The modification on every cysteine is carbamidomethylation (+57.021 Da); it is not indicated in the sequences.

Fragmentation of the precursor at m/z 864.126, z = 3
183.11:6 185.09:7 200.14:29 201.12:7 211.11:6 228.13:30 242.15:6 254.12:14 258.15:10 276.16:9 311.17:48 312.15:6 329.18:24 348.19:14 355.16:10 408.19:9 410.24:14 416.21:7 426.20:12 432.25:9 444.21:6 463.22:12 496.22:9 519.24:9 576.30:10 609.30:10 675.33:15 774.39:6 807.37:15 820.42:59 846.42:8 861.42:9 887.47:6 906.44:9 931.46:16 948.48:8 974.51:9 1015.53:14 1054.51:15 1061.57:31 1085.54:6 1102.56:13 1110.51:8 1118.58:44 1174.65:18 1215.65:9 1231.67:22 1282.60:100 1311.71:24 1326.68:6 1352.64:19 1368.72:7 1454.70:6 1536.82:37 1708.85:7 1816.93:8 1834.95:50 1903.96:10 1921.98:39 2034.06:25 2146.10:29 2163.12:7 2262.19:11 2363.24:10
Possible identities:
#1 NLTVQLSPSNPQHIIQPFLDNSK (confident)
Elemental formula: C115H184N32O36
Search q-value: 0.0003
Organism: Saccharomyces cerevisiae
Order taken from the database: N1-L2, Q5-L6, P8-N10, P11-Q12, P17-F18, N21-K23
What each peak is: y3 +NSK (348.19), y4 +D (463.22), y5 +L (576.30), y7 +PF (820.42), y8 +Q (948.48), y9 +I (1061.57), y10 +I (1174.65), y11 +H (1311.71), y13 +PQ (1536.82), y16 +PSN (1834.95), y17 +S (1921.98), y19 +QL (2163.12), y20 +V (2262.19), y21 +T (2363.24), b2 +NL (228.13), b3 +T (329.18), y8-NH3 (931.46), y16-H2O (1816.93), y17-H2O (1903.96), y19-NH3 (2146.10), b2-NH3 (211.11), b3-H2O (311.17), b3-NH3 (312.15), b4-H2O (410.24), a2 (200.14), internal TV-H2O (183.11), internal SP (185.09), internal TV (201.12), internal QL (242.15)

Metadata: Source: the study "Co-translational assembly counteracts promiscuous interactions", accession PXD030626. Species sampled: Saccharomyces cerevisiae. Recorded for this sample: material: affinity pull-down eluate. Peptides were produced with trypsin as the protease. Instrument of acquisition: Orbitrap Fusion Lumos. The software merged each recognised isotope cluster into one peak at charge 1.